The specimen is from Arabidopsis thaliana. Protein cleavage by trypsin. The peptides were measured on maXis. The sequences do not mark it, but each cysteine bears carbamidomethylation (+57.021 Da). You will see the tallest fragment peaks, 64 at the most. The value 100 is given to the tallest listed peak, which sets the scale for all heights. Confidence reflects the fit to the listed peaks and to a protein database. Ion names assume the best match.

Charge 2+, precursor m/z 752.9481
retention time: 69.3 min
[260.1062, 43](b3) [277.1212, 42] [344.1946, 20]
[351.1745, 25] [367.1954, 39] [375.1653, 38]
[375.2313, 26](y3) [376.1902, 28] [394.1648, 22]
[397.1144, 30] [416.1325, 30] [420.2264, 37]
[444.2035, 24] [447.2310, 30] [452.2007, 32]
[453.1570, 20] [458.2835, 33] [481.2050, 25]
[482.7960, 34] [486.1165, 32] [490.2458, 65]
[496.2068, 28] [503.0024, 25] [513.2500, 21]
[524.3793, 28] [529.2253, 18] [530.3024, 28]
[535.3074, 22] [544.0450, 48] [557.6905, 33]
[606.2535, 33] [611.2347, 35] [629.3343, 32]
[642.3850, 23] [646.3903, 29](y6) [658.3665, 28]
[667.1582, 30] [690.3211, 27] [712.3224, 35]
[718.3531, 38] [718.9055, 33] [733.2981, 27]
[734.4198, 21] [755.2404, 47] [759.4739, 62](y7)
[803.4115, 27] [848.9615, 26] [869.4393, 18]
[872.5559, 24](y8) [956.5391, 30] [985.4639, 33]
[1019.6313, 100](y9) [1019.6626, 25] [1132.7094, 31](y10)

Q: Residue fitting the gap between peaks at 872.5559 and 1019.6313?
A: Peak-to-peak difference 147.0754; matches phenylalanine (F), residue mass 147.0684.

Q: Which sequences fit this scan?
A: MGALLFLISALLSR (0.99)

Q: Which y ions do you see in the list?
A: y3, y6, y7, y8, y9 and y10.

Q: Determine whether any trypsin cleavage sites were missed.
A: No, none.